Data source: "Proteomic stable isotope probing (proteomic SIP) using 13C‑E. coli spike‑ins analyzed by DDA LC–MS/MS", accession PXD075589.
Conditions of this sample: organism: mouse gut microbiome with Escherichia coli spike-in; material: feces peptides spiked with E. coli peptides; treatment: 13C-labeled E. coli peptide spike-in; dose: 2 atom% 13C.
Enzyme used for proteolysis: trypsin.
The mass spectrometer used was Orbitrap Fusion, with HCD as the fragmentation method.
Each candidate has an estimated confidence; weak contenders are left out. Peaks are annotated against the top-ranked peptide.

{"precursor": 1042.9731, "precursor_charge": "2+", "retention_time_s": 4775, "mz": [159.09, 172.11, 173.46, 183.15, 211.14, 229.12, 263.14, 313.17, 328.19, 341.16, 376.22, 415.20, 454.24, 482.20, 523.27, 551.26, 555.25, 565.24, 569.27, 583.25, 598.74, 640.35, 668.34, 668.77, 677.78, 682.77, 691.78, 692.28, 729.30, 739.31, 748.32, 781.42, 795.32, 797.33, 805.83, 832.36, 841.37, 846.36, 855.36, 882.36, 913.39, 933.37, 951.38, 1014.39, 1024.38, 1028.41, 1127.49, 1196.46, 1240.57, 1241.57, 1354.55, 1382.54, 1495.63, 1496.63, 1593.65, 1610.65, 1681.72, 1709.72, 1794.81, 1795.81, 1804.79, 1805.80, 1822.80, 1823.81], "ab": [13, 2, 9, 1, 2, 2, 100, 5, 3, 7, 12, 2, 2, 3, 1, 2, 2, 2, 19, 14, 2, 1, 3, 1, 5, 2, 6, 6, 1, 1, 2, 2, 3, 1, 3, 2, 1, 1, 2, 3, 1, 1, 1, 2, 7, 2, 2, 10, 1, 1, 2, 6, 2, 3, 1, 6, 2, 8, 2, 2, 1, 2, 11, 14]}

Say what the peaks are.
159.09 imm W, 183.15 internal-LP-CO, 211.14 internal-LP, 229.12 internal-LD, 263.14 y2+, 328.19 internal-LDV, 341.16 internal-PGW, 376.22 y3+, 415.20 internal-WLD, 454.24 internal-PGWL, 482.20 b4+, 555.25 a5+, 565.24 b5-H2O+, 569.27 internal-PGWLD, 583.25 b5+, 598.74 b11++, 668.34 internal-PGWLDV, 682.77 b12-H2O++, 691.78 b12++, 692.28 b12++ isotope, 739.31 b13-H2O++, 748.32 b13++, 795.32 b7+, 805.83 b14++, 846.36 b15-H2O++, 855.36 b15++, 882.36 b8+, 1024.38 b9-H2O+, 1196.46 b11+, 1354.55 a12+, 1382.54 b12+, 1495.63 b13+, 1496.63 b13+ isotope, 1610.65 b14+, 1681.72 a15+, 1709.72 b15+, 1794.81 a16+, 1795.81 a16+ isotope, 1804.79 b16-H2O+, 1805.80 b16-H2O+ isotope, 1822.80 b16+, 1823.81 b16+ isotope

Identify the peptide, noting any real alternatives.
DQTHTPDSC[Carbamidomethyl]PGWLDVLPF 0.99